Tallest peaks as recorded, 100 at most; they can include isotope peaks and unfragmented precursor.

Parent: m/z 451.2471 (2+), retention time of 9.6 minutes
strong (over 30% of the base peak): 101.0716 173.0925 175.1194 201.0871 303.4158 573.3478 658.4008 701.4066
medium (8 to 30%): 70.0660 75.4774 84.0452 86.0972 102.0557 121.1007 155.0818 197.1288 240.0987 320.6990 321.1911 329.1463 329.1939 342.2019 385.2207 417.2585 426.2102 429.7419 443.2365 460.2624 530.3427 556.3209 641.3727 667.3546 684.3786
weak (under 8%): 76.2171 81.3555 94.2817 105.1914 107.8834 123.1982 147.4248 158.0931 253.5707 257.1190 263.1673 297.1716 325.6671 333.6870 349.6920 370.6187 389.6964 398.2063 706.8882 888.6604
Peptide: AEQLNK[Carbamyl]R, very likely, 90%
Mods: carbamylation on K6
Theoretical neutral mass: 900.4777 Da
Precursor error: +2.1 ppm
Matched intensity: 55%
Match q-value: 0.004
From protein: Putative Efflux transporter, membrane fusion protein (NITINOP_0488, A0A0S4KQK5)
Protein's organism: Candidatus Nitrospira
Measured neutral mass: 900.480 Da
Order taken from the database: A1-E2, N5-K6
Fragment annotation:
y(1)+: 175.1194
y(3)+: 460.2624
y(4)+: 573.3478
y(5)+: 701.4066
b(2)+: 201.0871
b(3)+: 329.1463
y(1)-NH3+: 158.0931
y(2)-NH3+: 329.1939
y(3)-NH3+: 443.2365
y(4)-NH3+: 556.3209
y(5)-NH3+: 684.3786
a(2)+: 173.0925
immonium E-H2O: 84.0452
immonium L/I: 86.0972
immonium Q: 101.0716
immonium E: 102.0557

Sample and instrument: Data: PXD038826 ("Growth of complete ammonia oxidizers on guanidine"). The sample was obtained from Candidatus Nitrospira inopinata. Proteolysis: trypsin. Instrument: Q Exactive HF, HCD.